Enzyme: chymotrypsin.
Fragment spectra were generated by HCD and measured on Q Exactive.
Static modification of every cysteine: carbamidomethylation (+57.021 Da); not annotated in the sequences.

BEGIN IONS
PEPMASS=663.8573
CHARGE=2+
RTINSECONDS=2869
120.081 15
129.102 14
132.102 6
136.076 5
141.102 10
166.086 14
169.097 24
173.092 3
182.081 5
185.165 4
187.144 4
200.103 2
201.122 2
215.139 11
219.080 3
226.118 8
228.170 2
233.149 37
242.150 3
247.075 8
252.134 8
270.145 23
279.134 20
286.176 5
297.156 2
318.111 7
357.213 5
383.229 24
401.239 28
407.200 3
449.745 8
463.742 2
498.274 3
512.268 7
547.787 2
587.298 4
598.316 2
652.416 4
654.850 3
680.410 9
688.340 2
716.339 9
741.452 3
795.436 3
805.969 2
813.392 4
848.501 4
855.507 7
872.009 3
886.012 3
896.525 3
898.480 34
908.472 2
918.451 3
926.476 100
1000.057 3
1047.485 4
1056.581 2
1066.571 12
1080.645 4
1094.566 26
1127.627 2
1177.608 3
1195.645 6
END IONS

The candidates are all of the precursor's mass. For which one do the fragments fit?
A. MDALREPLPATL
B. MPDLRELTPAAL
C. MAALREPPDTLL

A.

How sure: confident
What each peak is:
132.102,y1
141.102,internal-PA-CO
169.097,internal-PA
173.092,internal-AT
215.139,y2-H2O
219.080,a2
233.149,y2
247.075,b2
252.134,internal-PAT-H2O
270.145,internal-PAT
286.176,y3-H2O
318.111,b3
383.229,y4-H2O
401.239,y4
407.200,b7++
463.742,b8++
512.268,b9++
547.787,b10++
587.298,b5
598.316,b11++
654.850,p-H2O++
688.340,a6
716.339,b6
813.392,b7
896.525,y8
898.480,a8
908.472,b8-H2O
926.476,b8
1066.571,a10
1080.645,y10
1094.566,b10
1177.608,b11-H2O